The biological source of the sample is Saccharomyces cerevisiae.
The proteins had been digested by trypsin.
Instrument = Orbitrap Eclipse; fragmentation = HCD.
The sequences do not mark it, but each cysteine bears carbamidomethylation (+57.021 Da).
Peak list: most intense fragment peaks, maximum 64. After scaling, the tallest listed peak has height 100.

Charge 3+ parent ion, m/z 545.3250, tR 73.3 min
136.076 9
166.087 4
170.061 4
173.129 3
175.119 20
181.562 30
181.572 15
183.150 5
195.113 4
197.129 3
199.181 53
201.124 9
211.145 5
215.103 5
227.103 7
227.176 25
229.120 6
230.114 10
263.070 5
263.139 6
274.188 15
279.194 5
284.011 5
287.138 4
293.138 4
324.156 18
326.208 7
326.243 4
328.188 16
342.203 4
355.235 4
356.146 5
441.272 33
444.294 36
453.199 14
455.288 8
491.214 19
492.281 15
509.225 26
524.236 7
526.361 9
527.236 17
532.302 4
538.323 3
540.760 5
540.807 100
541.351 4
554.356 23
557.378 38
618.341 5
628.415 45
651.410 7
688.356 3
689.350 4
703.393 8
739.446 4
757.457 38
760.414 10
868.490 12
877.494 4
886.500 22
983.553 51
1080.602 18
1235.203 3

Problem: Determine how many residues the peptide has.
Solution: The peptide is 14 residues long.

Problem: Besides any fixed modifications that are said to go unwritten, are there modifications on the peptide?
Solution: Yes, the following: acetylation on K12.

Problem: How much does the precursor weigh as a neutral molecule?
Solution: Evaluating 3 × (m/z − 1.00728) gives 1632.953 Da.

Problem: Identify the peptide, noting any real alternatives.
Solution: IIVDLPPEEALK(+42.01)VR - 0.99

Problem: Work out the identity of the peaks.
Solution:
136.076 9 ?
166.087 4 ?
170.061 4 ?
173.129 3 ?
175.119 20 y1
181.562 30 ?
181.572 15 ?
183.150 5 internal LP-CO
195.113 4 internal PP
197.129 3 ?
199.181 53 a2
201.124 9 internal DL-CO
211.145 5 internal LP
215.103 5 internal VD
227.103 7 internal PE
227.176 25 b2
229.120 6 internal DL
230.114 10 ?
263.070 5 ?
263.139 6 ?
274.188 15 y2
279.194 5 y4(2+)
284.011 5 ?
287.138 4 ?
293.138 4 ?
324.156 18 internal PPE
326.208 7 ?
326.243 4 b3
328.188 16 internal IVD
342.203 4 ?
355.235 4 internal ALK(+42.01)
356.146 5 internal PEE
441.272 33 b4
444.294 36 y3
453.199 14 internal PPEE
455.288 8 ?
491.214 19 ?
492.281 15 y8(2+)
509.225 26 ?
524.236 7 internal PPEEA
526.361 9 a5
527.236 17 ?
532.302 4 ?
538.323 3 ?
540.760 5 ?
540.807 100 y9(2+)
541.351 4 ?
554.356 23 b5
557.378 38 y4
618.341 5 ?
628.415 45 y5
651.410 7 b6
688.356 3 ?
689.350 4 ?
703.393 8 ?
739.446 4 y6-H2O
757.457 38 y6
760.414 10 ?
868.490 12 y7-H2O
877.494 4 ?
886.500 22 y7
983.553 51 y8
1080.602 18 y9
1235.203 3 ?

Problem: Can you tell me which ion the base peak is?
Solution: m/z 540.807, ion y9(2+), the last 9 residues (PPEEALKVR), charge 2+.

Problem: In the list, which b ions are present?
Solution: b2, b3, b4, b5 and b6.

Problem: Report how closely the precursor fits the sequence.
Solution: The computed m/z is 545.3223; the error is therefore +5.0 ppm.